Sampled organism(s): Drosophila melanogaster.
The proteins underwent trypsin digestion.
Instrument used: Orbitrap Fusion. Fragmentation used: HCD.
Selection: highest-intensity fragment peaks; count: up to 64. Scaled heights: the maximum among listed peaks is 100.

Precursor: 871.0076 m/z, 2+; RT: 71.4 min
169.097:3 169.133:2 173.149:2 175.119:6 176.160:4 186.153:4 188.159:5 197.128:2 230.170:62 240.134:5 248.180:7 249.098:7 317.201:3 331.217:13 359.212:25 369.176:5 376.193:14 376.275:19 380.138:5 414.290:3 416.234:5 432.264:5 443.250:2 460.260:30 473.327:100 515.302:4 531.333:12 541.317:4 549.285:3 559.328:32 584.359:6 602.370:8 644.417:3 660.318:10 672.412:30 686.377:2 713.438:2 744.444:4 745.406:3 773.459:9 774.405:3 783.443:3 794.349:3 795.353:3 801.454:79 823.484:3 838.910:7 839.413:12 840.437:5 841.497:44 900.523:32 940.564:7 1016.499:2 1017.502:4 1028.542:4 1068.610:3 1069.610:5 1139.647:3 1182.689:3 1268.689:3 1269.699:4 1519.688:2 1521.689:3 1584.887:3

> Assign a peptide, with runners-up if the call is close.
[TMT6plex]-ETVLEVPAAEPK[TMT6plex]
ID confidence: 99%

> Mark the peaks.
376.28 [y1]; 473.33 [y2]; 602.37 [y3]; 744.44 [y5]; 841.50 [y6]; 940.56 [y7]; 1069.61 [y8]; 1182.69 [y9]; 359.21 [b1]; 460.26 [b2]; 559.33 [b3]; 672.41 [b4]; 801.45 [b5]; 900.52 [b6]; 1068.61 [b8]; 1139.65 [b9]; 1268.69 [b10]; 584.36 [y3-H2O]; 823.48 [y6-H2O]; 541.32 [b3-H2O]; 783.44 [b5-H2O]; 331.22 [a1]; 432.26 [a2]; 531.33 [a3]; 644.42 [a4]; 773.46 [a5]; 169.10 [PA internal]; 169.13 [VP-CO internal]; 197.13 [VP internal]; 240.13 [PAA internal]; 369.18 [PAAE internal]; 443.25 [TVLE internal]; 230.17 [intact tag]; 1269.70 [b10 isotope]

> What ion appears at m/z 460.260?
The annotation at m/z 460.260 is b2, which stands for the first 2 residues (ET), charge 1+.

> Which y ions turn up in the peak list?
y1, y2, y3, y5, y6, y7, y8 and y9.

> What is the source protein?
LD45254p (anon-WO0118547.398, Q9V9U3), residues 352 to 363 (other genes whose proteins hold it: 4).